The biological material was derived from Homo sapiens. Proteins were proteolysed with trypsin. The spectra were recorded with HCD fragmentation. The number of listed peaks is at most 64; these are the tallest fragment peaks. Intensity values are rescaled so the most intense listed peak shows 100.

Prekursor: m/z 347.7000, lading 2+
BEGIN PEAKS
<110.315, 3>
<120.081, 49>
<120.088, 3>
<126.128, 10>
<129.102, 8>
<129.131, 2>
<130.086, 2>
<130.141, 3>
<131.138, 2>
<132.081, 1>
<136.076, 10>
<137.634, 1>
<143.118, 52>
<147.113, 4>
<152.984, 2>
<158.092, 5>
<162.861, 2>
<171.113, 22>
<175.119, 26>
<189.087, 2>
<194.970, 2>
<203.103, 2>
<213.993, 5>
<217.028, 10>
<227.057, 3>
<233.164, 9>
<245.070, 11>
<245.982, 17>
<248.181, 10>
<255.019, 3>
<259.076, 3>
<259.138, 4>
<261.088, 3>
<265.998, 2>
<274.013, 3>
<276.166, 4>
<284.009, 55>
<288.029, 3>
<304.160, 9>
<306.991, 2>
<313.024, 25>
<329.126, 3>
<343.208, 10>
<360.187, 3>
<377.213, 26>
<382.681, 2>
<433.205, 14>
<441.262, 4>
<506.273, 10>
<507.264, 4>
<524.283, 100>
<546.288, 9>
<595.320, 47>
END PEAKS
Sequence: VAFTTR
Confidence in the match: 0.90
Modified residues: none; Chemical formula: C31H51N9O9; Intensity explained: 56%; Cleavages seen: 5 of 5; Precursor neutral mass: 693.385 Da
Peak identities: [(175.119, "y1"), (276.166, "y2"), (377.213, "y3"), (524.283, "y4"), (595.320, "y5"), (171.113, "b2"), (158.092, "y1-NH3"), (259.138, "y2-NH3"), (360.187, "y3-NH3"), (506.273, "y4-H2O"), (143.118, "a2"), (203.103, "internal TT"), (120.081, "immonium F")]